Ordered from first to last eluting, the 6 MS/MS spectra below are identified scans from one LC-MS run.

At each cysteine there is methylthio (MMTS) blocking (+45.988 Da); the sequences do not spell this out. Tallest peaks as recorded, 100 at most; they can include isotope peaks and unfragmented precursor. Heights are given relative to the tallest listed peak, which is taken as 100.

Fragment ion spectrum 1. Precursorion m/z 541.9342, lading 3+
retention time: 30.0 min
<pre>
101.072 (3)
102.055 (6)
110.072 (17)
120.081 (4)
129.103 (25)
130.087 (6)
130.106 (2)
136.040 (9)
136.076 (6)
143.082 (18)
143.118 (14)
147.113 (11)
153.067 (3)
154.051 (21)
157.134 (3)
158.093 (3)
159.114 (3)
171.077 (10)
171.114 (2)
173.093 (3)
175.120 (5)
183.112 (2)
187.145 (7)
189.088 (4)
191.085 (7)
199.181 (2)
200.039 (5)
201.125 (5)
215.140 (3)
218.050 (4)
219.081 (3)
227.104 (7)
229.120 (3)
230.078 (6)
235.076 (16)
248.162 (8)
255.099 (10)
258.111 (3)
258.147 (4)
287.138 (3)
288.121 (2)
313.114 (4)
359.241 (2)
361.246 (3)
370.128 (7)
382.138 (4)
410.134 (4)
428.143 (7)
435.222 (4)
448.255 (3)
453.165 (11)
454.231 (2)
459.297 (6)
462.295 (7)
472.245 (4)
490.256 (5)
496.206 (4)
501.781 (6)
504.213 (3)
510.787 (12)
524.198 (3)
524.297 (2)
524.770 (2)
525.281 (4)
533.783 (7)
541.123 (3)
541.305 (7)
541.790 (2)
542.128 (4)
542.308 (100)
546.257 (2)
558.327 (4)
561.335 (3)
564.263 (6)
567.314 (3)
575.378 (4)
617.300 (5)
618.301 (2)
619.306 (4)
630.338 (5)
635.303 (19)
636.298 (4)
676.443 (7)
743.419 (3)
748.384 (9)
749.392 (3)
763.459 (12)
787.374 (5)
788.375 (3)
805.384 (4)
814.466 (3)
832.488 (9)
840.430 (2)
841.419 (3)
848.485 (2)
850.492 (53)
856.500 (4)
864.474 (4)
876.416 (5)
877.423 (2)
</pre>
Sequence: KMDEISTALAENSSK
Reliability: 90%
Error: -0.8 ppm
Fragment annotation: 102.06 is immonium E | 129.10 is y(1)-H2O | 130.09 is y(1)-NH3 | 130.11 is y(1)-H2O iso1 | 147.11 is y(1) | 435.22 is y(4) | 504.21 is b(4) | 546.26 is y(5)-H2O | 564.26 is y(5) | 617.30 is b(5) | 618.30 is b(5) iso1 | 635.30 is y(6) | 748.38 is y(7) | 749.39 is y(7) iso1 | 787.37 is b(7)-H2O | 788.38 is b(7)-H2O iso1 | 805.38 is b(7) | 876.42 is b(8) | 877.42 is b(8) iso1

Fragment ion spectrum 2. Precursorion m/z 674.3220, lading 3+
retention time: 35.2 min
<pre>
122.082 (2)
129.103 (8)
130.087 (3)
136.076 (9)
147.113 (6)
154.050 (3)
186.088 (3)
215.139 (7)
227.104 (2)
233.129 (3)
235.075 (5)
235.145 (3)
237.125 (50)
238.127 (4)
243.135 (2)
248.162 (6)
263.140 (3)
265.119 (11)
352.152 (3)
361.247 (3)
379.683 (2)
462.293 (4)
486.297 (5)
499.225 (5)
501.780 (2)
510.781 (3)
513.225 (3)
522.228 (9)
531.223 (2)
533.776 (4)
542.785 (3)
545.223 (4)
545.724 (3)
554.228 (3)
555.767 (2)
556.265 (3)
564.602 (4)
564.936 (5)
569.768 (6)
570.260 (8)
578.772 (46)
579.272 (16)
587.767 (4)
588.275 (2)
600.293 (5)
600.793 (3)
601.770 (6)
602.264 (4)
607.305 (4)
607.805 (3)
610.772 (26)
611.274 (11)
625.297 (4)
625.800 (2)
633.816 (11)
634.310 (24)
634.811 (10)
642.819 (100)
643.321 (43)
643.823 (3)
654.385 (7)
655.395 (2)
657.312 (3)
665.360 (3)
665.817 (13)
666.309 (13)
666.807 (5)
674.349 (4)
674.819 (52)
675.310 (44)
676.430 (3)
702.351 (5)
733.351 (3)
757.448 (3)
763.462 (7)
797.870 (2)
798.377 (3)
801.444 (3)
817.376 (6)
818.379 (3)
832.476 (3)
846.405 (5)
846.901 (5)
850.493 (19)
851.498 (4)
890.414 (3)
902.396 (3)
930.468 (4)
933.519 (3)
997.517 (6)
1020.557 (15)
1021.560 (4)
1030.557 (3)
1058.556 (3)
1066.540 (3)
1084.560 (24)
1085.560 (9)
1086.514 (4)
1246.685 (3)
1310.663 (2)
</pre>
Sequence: ELSPEEYDKIDGNEINR
Reliability: 90%
Error: +2.8 ppm
Fragment annotation: 136.08 is immonium Y | 215.14 is a(2) | 243.14 is b(2) | 556.27 is b(5) | 564.60 is y(14) 3+ | 564.94 is y(14) 3+ iso1 | 578.77 is y(10)-NH3 2+ | 579.27 is y(10)-NH3 2+ iso1 | 702.35 is y(6) | 733.35 is y(12) 2+ | 797.87 is y(13) 2+ | 798.38 is y(13) 2+ iso1 | 817.38 is y(7) | 818.38 is y(7) iso1 | 846.41 is y(14) 2+ | 846.90 is y(14) 2+ iso1 | 930.47 is y(8) | 1058.56 is y(9)

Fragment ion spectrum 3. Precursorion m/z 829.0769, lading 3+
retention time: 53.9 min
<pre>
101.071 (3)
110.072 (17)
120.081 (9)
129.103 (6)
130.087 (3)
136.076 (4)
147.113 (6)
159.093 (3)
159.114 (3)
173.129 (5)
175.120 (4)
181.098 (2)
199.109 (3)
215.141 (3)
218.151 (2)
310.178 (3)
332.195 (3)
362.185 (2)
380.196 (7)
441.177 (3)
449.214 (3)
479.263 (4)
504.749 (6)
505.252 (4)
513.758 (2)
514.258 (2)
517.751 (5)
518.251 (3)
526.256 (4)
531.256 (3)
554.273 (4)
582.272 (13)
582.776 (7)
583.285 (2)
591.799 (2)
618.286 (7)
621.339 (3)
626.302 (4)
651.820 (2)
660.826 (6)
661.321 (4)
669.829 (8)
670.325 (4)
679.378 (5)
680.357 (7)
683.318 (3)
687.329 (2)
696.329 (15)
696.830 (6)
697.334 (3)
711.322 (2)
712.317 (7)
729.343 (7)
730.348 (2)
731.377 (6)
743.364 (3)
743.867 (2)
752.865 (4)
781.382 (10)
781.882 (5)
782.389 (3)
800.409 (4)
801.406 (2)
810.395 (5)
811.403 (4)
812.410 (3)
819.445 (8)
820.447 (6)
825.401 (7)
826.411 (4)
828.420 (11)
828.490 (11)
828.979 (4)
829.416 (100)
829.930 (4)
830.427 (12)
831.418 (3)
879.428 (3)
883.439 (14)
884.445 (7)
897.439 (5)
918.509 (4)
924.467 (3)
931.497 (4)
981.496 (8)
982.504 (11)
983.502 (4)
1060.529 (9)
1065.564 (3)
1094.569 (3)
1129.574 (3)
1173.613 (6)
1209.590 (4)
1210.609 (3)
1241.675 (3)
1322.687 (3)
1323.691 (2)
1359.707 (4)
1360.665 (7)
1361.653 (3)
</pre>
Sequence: ELHPDHVPTVGSSFVGM(ox)SLFNAK
Reliability: 99%
Error: -0.8 ppm
Fragment annotation: 110.07 is immonium H | 120.08 is immonium F | 129.10 is y(1)-H2O | 130.09 is y(1)-NH3 | 147.11 is y(1) | 215.14 is a(2) | 218.15 is y(2) | 332.20 is y(3) | 362.19 is b(3)-H2O | 380.20 is b(3) | 449.21 is int(PDHV) | 479.26 is y(4) | 504.75 is b(9)-H2O 2+ | 505.25 is b(9)-H2O 2+ iso1 | 513.76 is b(9) 2+ | 514.26 is b(9) 2+ iso1 | 591.80 is b(11) 2+ | 626.30 is b(12)-H2O 2+ | 669.83 is b(13)-H2O 2+ | 670.33 is b(13)-H2O 2+ iso1 | 679.38 is y(6) | 711.32 is b(6)-H2O | 729.34 is b(6) | 730.35 is b(6) iso1 | 743.36 is b(14)-H2O 2+ | 743.87 is b(14)-H2O 2+ iso1 | 810.40 is b(7)-H2O | 811.40 is b(7)-H2O iso1 | 812.41 is b(7)-H2O iso2 | 819.45 is y(8)-CH4SO | 820.45 is y(8)-CH4SO iso1 | 883.44 is y(8) | 884.45 is y(8) iso1 | 918.51 is y(9)-CH4SO | 982.50 is y(9) | 983.50 is y(9) iso1 | 1129.57 is y(10) | 1360.67 is y(13)

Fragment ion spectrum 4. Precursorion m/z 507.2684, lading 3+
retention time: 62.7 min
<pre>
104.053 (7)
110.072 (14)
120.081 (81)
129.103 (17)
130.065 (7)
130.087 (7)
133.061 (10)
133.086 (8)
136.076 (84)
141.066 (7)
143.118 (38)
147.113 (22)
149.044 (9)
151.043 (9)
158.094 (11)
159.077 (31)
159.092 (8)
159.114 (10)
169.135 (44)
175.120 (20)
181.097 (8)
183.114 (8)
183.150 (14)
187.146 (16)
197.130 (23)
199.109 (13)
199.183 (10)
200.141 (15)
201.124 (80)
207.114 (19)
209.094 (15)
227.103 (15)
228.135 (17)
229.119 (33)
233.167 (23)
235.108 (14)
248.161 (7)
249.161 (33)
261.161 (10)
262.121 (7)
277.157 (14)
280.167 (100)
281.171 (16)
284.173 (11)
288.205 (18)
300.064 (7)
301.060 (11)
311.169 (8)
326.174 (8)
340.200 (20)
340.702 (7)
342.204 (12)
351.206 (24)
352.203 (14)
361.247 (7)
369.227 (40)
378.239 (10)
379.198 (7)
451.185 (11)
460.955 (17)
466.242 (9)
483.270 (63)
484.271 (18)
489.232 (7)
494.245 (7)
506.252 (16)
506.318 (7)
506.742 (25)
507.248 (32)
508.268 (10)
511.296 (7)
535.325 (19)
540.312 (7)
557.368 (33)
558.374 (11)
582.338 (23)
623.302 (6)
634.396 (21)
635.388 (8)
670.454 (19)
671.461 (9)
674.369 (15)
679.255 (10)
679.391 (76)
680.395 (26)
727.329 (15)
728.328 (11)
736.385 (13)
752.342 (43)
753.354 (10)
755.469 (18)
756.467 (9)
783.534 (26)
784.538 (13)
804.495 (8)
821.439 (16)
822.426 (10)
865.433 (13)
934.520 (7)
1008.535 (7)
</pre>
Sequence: DATLNALFYNIHK
Reliability: 95%
Error: +0.2 ppm
Fragment annotation: 110.07 is immonium H | 120.08 is immonium F | 129.10 is y(1)-H2O | 130.09 is y(1)-NH3 | 136.08 is immonium Y | 147.11 is y(1) | 159.08 is a(2) | 284.17 is y(2) | 511.30 is y(4) | 674.37 is y(5) | 821.44 is y(6) | 934.52 is y(7)
Likely co-fragmented peptide: YISFTDLPVNPPR [z=3] - 175.12 is y(1) | 277.16 is b(2) | 369.23 is y(3) | 483.27 is y(4) | 582.34 is y(5) | 679.39 is y(6)

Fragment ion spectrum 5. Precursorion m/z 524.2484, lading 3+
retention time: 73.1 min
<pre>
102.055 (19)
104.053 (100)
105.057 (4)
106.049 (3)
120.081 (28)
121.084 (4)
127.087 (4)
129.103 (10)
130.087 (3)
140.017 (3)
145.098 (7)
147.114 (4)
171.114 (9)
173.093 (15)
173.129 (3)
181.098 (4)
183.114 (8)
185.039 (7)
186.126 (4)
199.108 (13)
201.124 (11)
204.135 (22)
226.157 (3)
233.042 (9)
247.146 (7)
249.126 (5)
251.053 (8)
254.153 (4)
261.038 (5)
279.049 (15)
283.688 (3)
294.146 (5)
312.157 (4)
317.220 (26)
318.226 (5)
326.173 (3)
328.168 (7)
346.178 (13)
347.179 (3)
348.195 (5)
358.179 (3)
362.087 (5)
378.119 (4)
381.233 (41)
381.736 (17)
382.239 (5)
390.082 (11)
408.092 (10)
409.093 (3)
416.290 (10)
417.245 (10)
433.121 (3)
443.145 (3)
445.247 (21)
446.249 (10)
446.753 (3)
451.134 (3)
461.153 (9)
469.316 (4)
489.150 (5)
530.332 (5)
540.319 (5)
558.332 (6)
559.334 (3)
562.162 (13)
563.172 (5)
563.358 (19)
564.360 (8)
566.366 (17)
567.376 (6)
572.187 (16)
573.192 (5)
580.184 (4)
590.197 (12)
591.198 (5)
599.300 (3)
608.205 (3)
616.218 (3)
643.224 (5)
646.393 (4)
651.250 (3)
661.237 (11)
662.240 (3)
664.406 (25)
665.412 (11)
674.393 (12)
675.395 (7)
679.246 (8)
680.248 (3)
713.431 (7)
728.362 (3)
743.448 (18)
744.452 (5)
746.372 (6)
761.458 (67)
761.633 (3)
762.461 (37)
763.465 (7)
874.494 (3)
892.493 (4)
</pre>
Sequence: ECEVTAMPTFVLGK
Reliability: 99%
Error: -0.5 ppm
Fragment annotation: 102.06 is a(1) | 104.05 is immonium M | 105.06 is immonium M iso1 | 120.08 is immonium F | 121.08 is immonium F iso1 | 129.10 is y(1)-H2O | 130.09 is y(1)-NH3 | 145.10 is int(TA-CO) | 147.11 is y(1) | 171.11 is int(LG) | 173.09 is int(TA) | 173.13 is int(VT-CO) | 181.10 is int(PT-H2O) | 183.11 is int(VT-H2O) | 186.13 is y(2)-H2O | 199.11 is int(PT) | 201.12 is int(VT) | 204.14 is y(2) | 247.15 is int(FV) | 249.13 is int(TF) | 251.05 is a(2) | 261.04 is b(2)-H2O | 279.05 is b(2) | 317.22 is y(3) | 318.23 is y(3) iso1 | 328.17 is int(PTF-H2O) | 346.18 is int(PTF) | 347.18 is int(PTF) iso1 | 348.20 is int(TFV) | 378.12 is int(CEV) | 381.23 is y(7) 2+ | 381.74 is y(7) 2+ iso1 | 382.24 is y(7) 2+ iso2 | 390.08 is b(3)-H2O | 408.09 is b(3) | 409.09 is b(3) iso1 | 416.29 is y(4) | 445.25 is int(PTFV) | 446.25 is int(PTFV) iso1 | 489.15 is b(4)-H2O | 558.33 is int(PTFVL) | 559.33 is int(PTFVL) iso1 | 563.36 is y(5) | 564.36 is y(5) iso1 | 590.20 is b(5)-H2O | 591.20 is b(5)-H2O iso1 | 608.21 is b(5) | 646.39 is y(6)-H2O | 651.25 is a(6) | 661.24 is b(6)-H2O | 662.24 is b(6)-H2O iso1 | 664.41 is y(6) | 665.41 is y(6) iso1 | 679.25 is b(6) | 680.25 is b(6) iso1 | 743.45 is y(7)-H2O | 744.45 is y(7)-H2O iso1 | 761.46 is y(7) | 762.46 is y(7) iso1 | 763.47 is y(7) iso2 | 874.49 is y(8)-H2O | 892.49 is y(8)

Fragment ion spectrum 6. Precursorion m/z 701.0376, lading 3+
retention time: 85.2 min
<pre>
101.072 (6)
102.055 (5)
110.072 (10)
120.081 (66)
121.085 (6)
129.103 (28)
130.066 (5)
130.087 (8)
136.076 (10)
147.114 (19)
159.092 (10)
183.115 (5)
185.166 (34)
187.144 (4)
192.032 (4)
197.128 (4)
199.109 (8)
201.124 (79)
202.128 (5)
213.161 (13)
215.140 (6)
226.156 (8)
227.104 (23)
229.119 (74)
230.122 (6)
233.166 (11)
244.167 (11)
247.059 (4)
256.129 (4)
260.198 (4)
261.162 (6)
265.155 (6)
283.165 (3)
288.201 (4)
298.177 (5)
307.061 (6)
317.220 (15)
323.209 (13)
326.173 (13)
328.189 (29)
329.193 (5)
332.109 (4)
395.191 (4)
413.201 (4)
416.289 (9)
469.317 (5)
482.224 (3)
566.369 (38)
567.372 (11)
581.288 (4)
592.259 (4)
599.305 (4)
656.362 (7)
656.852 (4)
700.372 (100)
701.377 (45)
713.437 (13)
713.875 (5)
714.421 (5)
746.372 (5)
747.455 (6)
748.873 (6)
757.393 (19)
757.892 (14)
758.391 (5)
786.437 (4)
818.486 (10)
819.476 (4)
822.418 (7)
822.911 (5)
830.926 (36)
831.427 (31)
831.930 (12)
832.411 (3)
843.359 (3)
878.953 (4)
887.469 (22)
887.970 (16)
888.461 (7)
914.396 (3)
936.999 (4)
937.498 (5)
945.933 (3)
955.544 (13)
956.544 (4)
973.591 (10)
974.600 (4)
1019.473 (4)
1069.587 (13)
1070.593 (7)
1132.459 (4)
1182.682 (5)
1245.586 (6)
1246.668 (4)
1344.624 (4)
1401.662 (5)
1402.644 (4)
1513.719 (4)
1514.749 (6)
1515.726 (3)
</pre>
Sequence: DLVIFSDELNHASMIVGIK
Reliability: 99%
Error: -0.7 ppm
Fragment annotation: 102.06 is immonium E | 110.07 is immonium H | 120.08 is immonium F | 121.09 is immonium F iso1 | 129.10 is y(1)-H2O | 130.09 is y(1)-NH3 | 147.11 is y(1) | 185.17 is int(LV-CO) | 201.12 is a(2) | 202.13 is a(2) iso1 | 213.16 is int(LV) | 229.12 is b(2) | 230.12 is b(2) iso1 | 233.17 is int(IF-CO) | 260.20 is y(2) | 261.16 is int(IF) | 317.22 is y(3) | 328.19 is b(3) | 329.19 is b(3) iso1 | 332.11 is int(SDE) | 416.29 is y(4) | 656.36 is y(12) 2+ | 713.88 is y(13) 2+ | 748.87 is y(14)-NH3 2+ | 757.39 is y(14) 2+ | 757.89 is y(14) 2+ iso1 | 758.39 is y(14) 2+ iso2 | 818.49 is y(8) | 822.42 is y(15)-NH3 2+ | 830.93 is y(15) 2+ | 831.43 is y(15) 2+ iso1 | 831.93 is y(15) 2+ iso2 | 878.95 is y(16)-NH3 2+ | 887.47 is y(16) 2+ | 887.97 is y(16) 2+ iso1 | 937.00 is y(17) 2+ | 937.50 is y(17) 2+ iso1 | 955.54 is y(9) | 956.54 is y(9) iso1 | 1069.59 is y(10) | 1070.59 is y(10) iso1 | 1182.68 is y(11)

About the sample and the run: Organism(s): Saccharomyces cerevisiae. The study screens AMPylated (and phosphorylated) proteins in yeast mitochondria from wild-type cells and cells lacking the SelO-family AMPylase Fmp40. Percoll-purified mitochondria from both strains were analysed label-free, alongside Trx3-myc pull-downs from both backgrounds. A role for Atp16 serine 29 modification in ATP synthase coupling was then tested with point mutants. Sample conditions: material: mitochondria; method: Orbitrap Exploris 480, DDA positive mode. Digestion was done with trypsin.